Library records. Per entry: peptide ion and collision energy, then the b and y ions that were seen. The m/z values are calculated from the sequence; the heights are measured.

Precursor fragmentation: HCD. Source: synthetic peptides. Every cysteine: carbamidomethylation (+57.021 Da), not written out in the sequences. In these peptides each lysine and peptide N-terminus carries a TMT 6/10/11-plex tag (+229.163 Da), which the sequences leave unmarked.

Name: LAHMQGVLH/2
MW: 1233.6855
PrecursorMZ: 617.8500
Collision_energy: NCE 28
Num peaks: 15
156.077 100 y1
269.161 52 y2
343.254 8 b1
405.728 5 b5(2+)
414.291 9 b2
425.251 7 y4
434.239 20 b6(2+)
483.773 35 b7(2+)
540.315 18 b8(2+)
682.391 9 b4
810.449 7 b5
821.409 6 y7
867.471 8 b6
966.539 25 b7
1079.623 28 b8

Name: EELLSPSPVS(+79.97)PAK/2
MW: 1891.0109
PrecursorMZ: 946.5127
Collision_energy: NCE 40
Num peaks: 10
359.213 33 b1
376.276 64 y1
447.313 12 y2
488.255 100 b2
544.366 52 y3
601.339 81 b3
714.424 45 b4
801.456 35 b5
898.508 2 b6
985.540 11 b7

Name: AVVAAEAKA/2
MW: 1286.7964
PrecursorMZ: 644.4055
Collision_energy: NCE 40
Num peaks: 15
301.207 100 b1
400.276 70 b2
447.313 20 y2
499.344 54 b3
518.350 33 y3
570.381 45 b4
599.882 19 b8(2+)
641.418 26 b5
647.393 20 y4
718.430 36 y5
770.461 40 b6
789.467 48 y6
841.498 21 b7
888.535 45 y7
987.604 15 y8

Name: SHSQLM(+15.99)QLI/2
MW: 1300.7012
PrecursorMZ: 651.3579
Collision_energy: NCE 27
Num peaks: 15
132.102 1 y1
245.186 2 y2
335.180 2 b4(2+)
373.245 3 y3
391.722 5 b5(2+)
454.261 3 b2
465.239 21 b6(2+)
520.280 5 y4
529.269 100 b7(2+)
541.293 3 b3
585.811 56 b8(2+)
669.352 6 b4
782.436 9 b5
929.471 9 b6
1057.530 2 b7

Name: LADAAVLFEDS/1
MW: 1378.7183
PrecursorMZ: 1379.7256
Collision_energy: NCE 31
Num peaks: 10
343.254 16 b1
414.291 13 b2
529.318 65 b3
600.355 40 b4
671.393 95 b5
770.461 100 b6
883.545 59 b7
1030.613 16 b8
1159.656 9 b9
1274.683 10 b10

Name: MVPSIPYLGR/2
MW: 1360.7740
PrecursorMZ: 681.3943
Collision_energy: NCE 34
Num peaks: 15
175.119 23 y1
232.140 4 y2
345.224 3 y3
361.211 84 b1
460.279 91 b2
508.288 2 y4
605.341 19 y5
644.364 14 b4
718.425 5 y6
757.448 39 b5
805.457 5 y7
902.509 100 y8
1001.578 24 y9
1017.564 7 b7
1130.648 2 b8

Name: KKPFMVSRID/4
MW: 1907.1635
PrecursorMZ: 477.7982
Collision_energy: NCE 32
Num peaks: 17
134.045 18 y1
247.129 13 y2
294.218 30 b1(2+)
315.567 100 b2(3+)
347.918 8 b3(3+)
396.941 45 b4(3+)
403.230 3 y3
440.621 53 b5(3+)
472.847 18 b2(2+)
473.644 49 b6(3+)
490.262 21 y4
502.654 33 b7(3+)
589.330 26 y5
661.379 21 y9(2+)
720.371 17 y6
867.439 9 y7
964.492 40 y8

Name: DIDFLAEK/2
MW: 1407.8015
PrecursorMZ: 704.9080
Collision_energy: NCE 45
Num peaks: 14
345.197 91 b1
376.276 36 y1
458.281 15 b2
505.318 18 y2
573.308 100 b3
576.355 23 y3
689.440 8 y4
720.377 32 b4
833.461 15 b5
836.508 10 y5
904.498 7 b6
951.535 3 y6
1033.540 3 b7
1064.619 2 y7

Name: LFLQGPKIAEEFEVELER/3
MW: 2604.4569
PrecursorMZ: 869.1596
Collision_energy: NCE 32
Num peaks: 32
175.119 100 y1
304.162 6 y2
343.254 95 b1
417.246 44 y3
490.323 50 b2
546.288 7 y4
603.407 58 b3
621.902 72 b7(2+)
645.357 37 y5
678.444 69 b8(2+)
713.963 43 b9(2+)
731.465 56 b4
774.399 7 y6
778.484 63 b10(2+)
788.487 29 b5
843.006 69 b11(2+)
909.496 39 y13(2+)
916.540 30 b12(2+)
921.468 31 y7
938.007 75 y14(2+)
981.061 82 b13(2+)
1002.036 34 y15(2+)
1030.595 24 b14(2+)
1050.510 27 y8
1058.578 25 y16(2+)
1095.117 60 b15(2+)
1132.112 61 y17(2+)
1151.659 13 b16(2+)
1179.553 15 y9
1216.180 30 b17(2+)
1250.590 23 y10
1363.674 8 y11

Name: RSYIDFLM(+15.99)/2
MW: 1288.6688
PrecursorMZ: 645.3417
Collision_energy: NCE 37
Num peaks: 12
166.053 13 y1
279.137 4 y2
375.229 2 b4(2+)
386.271 2 b1
432.742 100 b5(2+)
506.277 19 b6(2+)
562.819 8 b7(2+)
636.367 3 b3
749.451 2 b4
864.478 29 b5
1011.546 10 b6
1124.630 1 b7

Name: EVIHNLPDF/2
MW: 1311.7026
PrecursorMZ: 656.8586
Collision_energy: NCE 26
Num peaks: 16
281.113 4 y2
354.716 15 b4(2+)
359.213 1 b1
378.166 100 y3
411.737 97 b5(2+)
458.281 5 b2
468.279 78 b6(2+)
491.250 11 y4
516.806 6 b7(2+)
571.365 18 b3
574.319 26 b8(2+)
605.293 2 y5
708.424 19 b4
742.352 3 y6
822.467 37 b5
935.551 99 b6

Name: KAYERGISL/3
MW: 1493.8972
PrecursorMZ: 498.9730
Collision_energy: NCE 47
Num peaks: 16
132.102 81 y1
219.134 77 y2
273.174 2 y5(2+)
294.218 32 b1(2+)
329.736 55 b2(2+)
411.268 78 b3(2+)
475.789 77 b4(2+)
545.341 100 y5
553.840 3 b5(2+)
582.351 6 b6(2+)
587.428 7 b1
658.465 4 b2
674.383 6 y6
837.446 7 y7
908.484 16 y8
950.571 4 b4

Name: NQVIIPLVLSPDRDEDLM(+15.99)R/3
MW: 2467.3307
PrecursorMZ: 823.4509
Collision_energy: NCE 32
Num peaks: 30
175.119 20 y1
322.154 1 y2
344.213 13 b1
435.238 31 y3
472.272 14 b2
475.722 21 y7(2+)
533.235 1 y8(2+)
550.265 4 y4
571.340 17 b3
581.761 2 y9(2+)
625.278 2 y10(2+)
679.308 6 y5
684.424 29 b4
797.508 46 b5
836.422 6 y14(2+)
838.009 3 b13(2+)
892.964 3 y15(2+)
895.522 28 b14(2+)
949.506 7 y16(2+)
960.044 12 b15(2+)
999.040 4 y17(2+)
1007.645 10 b7
1017.557 100 b16(2+)
1063.070 3 y18(2+)
1074.099 10 b17(2+)
1106.714 5 b8
1147.617 11 b18(2+)
1219.798 2 b9
1306.830 3 b10
1518.909 5 b12